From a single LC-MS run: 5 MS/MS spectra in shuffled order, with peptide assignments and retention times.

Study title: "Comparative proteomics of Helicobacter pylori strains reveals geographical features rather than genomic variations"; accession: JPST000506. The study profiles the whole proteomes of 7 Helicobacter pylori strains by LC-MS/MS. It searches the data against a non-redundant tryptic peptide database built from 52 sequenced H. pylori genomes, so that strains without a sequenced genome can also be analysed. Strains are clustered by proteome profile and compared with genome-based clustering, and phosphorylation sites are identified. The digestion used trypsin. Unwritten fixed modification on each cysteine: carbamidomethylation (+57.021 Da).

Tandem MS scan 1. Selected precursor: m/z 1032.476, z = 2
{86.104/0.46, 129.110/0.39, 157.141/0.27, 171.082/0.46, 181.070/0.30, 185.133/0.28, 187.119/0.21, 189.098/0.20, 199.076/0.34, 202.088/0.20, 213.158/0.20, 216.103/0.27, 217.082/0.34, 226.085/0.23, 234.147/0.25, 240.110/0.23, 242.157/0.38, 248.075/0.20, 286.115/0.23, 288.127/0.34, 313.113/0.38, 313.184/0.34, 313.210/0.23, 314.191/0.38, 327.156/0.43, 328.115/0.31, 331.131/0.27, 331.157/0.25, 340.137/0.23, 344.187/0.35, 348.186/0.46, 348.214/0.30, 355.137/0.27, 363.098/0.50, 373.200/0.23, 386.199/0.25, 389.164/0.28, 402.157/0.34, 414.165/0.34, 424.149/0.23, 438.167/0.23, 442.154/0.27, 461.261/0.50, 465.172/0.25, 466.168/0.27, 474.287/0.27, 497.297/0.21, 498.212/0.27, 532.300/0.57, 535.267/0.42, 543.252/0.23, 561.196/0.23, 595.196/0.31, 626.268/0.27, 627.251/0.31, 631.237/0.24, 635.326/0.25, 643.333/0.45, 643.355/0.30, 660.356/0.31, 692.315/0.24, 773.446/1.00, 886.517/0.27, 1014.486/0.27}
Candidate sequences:
- ESNTSEENTDAIIQAINSK (0.99)
Annotated peaks:
mz,ion
234.15,y2
348.19,y3
461.26,y4
532.30,y5
660.36,y6
773.45,y7
886.52,y8
217.08,b2
331.13,b3
331.16,y3-NH3
643.33,y6-NH3
635.33,y12-H2O++
199.08,b2-H2O
313.11,b3-H2O
414.17,b4-H2O
631.24,b6-NH3
313.18,internal IQA
386.20,internal AINS
402.16,internal NTDA
Recorded at 99.6 min

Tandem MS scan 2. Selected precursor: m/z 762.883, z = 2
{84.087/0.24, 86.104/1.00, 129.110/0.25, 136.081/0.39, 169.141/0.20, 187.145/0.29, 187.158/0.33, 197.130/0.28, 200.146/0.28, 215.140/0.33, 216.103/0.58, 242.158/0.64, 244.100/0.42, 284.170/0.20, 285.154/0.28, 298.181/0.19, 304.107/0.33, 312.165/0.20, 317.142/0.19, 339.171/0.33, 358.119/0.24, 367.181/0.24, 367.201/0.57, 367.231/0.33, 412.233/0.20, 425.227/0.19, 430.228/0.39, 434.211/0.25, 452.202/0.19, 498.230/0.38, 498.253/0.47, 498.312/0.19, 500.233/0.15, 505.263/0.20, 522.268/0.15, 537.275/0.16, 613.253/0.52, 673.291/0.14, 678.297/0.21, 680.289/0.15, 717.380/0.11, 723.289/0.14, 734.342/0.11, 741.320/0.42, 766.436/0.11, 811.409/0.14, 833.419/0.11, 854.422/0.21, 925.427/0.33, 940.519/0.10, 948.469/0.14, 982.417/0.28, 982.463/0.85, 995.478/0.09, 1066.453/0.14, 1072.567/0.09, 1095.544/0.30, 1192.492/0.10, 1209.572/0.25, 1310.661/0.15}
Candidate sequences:
- LTTNLGALQDMGYK (0.99)
Annotated peaks:
mz,ion
367.20,y3
498.23,y4
613.25,y5
741.32,y6
854.42,y7
925.43,y8
982.46,y9
1095.54,y10
1209.57,y11
1310.66,y12
215.14,b2
430.23,b4
723.29,y6-H2O
197.13,b2-H2O
298.18,b3-H2O
412.23,b4-H2O
766.44,b8-H2O
187.15,a2
285.15,internal NLG
317.14,internal TTN
Recorded at 83.9 min

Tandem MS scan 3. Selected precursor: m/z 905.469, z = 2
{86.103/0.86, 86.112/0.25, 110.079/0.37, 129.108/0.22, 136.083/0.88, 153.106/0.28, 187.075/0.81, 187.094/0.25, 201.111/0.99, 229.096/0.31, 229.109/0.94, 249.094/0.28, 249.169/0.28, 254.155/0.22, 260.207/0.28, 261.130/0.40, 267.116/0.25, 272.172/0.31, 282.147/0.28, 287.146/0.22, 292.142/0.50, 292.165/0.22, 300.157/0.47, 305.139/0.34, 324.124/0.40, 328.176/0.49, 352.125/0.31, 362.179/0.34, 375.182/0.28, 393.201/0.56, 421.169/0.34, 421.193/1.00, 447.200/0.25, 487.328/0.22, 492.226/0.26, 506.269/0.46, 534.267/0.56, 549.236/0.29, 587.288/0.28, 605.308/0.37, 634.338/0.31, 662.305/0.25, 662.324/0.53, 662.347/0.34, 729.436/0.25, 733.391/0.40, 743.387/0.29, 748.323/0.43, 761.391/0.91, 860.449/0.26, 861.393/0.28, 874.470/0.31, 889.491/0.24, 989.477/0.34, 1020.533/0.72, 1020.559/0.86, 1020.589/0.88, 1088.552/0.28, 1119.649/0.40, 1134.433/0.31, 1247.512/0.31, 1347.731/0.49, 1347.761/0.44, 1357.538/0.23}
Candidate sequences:
- EGIYPMVPGHEIAGVIK (0.99)
Annotated peaks:
mz,ion
260.21,y2
487.33,y5
729.44,y7
1020.59,y10
1119.65,y11
1347.73,y13
187.08,b2
300.16,b3
662.32,b12++
282.15,b3-H2O
272.17,a3
Recorded at 95.5 min

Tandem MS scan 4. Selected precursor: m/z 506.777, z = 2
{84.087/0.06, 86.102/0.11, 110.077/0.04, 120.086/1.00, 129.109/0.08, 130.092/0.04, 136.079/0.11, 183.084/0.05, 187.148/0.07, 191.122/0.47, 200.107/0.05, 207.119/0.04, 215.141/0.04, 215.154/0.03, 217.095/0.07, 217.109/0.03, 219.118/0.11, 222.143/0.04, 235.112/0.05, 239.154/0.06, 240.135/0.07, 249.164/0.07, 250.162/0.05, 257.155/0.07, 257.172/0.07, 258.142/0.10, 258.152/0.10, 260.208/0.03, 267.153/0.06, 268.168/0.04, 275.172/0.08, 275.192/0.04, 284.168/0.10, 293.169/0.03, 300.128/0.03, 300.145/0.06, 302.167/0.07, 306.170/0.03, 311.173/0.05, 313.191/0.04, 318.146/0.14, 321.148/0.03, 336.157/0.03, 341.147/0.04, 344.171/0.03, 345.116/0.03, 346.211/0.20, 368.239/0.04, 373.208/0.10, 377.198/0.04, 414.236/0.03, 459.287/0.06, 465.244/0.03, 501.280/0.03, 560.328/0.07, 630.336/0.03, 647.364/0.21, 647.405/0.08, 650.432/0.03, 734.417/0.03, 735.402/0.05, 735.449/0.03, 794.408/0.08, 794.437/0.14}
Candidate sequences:
- AFFSTLAQK (0.99)
Annotated peaks:
mz,ion
275.17,y2
346.21,y3
459.29,y4
560.33,y5
647.36,y6
794.44,y7
219.12,b2
257.16,y2-H2O
258.14,y2-NH3
630.34,y6-NH3
191.12,a2
302.17,internal STL
313.19,internal LAQ
318.15,internal FST-H2O
336.16,internal FST
373.21,internal STLA
414.24,internal TLAQ
Recorded at 29.9 min

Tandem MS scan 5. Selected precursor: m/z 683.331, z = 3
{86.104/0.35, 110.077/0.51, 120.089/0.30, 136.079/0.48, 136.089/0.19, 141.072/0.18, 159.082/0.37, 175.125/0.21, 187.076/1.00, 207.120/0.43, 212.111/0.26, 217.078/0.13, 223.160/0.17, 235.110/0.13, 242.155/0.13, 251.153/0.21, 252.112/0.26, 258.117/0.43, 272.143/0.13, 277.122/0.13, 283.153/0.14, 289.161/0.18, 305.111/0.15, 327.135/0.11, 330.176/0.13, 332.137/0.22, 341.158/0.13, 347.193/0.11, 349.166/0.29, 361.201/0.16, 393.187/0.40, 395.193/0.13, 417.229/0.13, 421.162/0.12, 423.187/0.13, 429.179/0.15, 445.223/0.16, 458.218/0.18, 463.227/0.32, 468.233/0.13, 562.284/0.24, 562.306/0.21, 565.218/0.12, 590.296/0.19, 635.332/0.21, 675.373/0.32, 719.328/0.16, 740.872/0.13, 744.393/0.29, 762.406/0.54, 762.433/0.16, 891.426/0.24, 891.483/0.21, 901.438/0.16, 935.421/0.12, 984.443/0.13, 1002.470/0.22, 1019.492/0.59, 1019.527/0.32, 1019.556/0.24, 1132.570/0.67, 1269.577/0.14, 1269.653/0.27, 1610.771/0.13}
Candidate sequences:
- GEAYFPNHLQESIVSSNR (0.99)
Annotated peaks:
mz,ion
175.13,y1
289.16,y2
463.23,y4
562.28,y5
675.37,y6
762.41,y7
891.43,y8
1019.53,y9
1132.57,y10
1269.65,y11
635.33,y11++
740.87,y13++
187.08,b2
258.12,b3
421.16,b4
272.14,y2-NH3
445.22,y4-H2O
744.39,y7-H2O
1002.47,y9-NH3
1610.77,y14-NH3
1269.58,b11-NH3
159.08,a2
217.08,internal ES
235.11,internal AY
251.15,internal HL
252.11,internal NH
349.17,internal PNH
458.22,internal LQES
590.30,internal PNHLQ
Recorded at 53.7 min